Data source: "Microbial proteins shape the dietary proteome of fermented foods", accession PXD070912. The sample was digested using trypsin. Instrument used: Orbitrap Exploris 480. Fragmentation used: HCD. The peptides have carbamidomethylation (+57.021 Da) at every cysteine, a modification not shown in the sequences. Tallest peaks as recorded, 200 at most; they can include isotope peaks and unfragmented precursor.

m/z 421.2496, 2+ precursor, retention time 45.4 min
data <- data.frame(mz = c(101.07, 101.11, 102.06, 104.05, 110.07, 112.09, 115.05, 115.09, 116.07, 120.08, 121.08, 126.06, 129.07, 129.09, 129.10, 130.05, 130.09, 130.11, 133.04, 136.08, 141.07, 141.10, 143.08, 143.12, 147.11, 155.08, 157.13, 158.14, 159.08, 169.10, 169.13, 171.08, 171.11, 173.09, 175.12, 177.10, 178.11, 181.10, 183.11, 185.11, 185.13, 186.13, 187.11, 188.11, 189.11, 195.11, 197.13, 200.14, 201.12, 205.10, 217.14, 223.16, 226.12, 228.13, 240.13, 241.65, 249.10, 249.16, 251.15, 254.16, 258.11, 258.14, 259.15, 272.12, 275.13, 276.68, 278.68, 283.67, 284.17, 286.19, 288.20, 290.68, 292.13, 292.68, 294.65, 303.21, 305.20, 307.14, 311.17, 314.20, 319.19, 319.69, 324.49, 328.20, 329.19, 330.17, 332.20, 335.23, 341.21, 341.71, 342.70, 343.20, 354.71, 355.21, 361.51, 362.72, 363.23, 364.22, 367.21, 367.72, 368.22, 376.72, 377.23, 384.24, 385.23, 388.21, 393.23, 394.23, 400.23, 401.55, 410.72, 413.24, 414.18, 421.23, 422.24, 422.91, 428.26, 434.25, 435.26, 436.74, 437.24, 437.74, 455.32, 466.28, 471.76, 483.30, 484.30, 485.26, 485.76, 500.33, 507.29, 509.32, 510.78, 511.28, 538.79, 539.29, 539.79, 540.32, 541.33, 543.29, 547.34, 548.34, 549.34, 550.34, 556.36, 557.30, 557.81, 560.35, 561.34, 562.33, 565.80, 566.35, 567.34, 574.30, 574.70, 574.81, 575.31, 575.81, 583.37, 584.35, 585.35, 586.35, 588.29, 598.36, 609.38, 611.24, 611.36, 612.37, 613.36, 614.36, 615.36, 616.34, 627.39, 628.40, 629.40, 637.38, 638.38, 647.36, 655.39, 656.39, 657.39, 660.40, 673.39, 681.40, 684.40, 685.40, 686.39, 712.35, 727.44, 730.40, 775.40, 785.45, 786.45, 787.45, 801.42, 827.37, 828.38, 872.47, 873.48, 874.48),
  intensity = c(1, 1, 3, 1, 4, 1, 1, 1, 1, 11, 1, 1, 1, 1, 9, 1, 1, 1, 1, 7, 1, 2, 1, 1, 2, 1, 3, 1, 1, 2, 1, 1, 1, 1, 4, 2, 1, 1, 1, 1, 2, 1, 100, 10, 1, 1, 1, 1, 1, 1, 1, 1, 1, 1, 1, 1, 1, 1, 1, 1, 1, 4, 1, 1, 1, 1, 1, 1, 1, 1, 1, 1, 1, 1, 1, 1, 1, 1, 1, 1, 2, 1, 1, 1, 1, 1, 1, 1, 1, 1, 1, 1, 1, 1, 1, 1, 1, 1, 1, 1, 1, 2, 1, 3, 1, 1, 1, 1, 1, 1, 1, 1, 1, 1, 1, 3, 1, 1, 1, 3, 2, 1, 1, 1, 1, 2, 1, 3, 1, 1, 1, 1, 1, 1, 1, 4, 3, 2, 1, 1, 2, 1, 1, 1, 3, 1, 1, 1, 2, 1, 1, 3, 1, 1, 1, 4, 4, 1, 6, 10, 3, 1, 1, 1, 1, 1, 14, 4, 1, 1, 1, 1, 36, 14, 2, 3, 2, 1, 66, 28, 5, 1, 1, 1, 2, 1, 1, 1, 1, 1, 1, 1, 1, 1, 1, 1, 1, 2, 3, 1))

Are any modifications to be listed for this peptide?
No modification to report.

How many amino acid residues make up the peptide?
Residues: 9.

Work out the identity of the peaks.
112.09: R-NH3 immonium; 115.05: b2; 143.12: internal-GL-CO; 155.08: internal-TA-H2O; 169.10: y2-H2O; 171.11: internal-GL; 173.09: internal-TA; 183.11: internal-VT-H2O; 187.11: y2; 188.11: y2 M+1; 189.11: y2 M+2; 200.14: a3; 201.12: internal-VT; 228.13: b3; 240.13: y3-H2O; 258.14: y3; 259.15: y3 M+1; 283.67: b6-H2O(2+); 284.17: b6-H2O(2+) M+1; 292.68: b6(2+); 319.19: b7-H2O(2+); 319.69: b7-H2O(2+) M+1; 328.20: b7(2+); 367.21: b4-NH3; 367.72: b8-H2O(2+); 376.72: b8(2+); 377.23: b8(2+) M+1; 384.24: b4; 466.28: b5-NH3; 483.30: b5; 556.36: a6; 566.35: b6-H2O; 584.35: b6; 585.35: b6 M+1; 586.35: b6 M+2; 614.36: y6; 615.36: y6 M+1; 627.39: a7; 628.40: a7 M+1; 629.40: a7 M+2; 637.38: b7-H2O; 655.39: b7; 656.39: b7 M+1; 657.39: b7 M+2; 727.44: y7

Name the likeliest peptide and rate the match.
1) GGLRVTAPA (prob. 99%)

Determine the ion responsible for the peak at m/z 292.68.
For m/z 292.68, the assignment is b6(2+): the first 6 residues (GGLRVT), charge 2+.

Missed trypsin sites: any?
Cleavage was missed after R4, for a total of 1.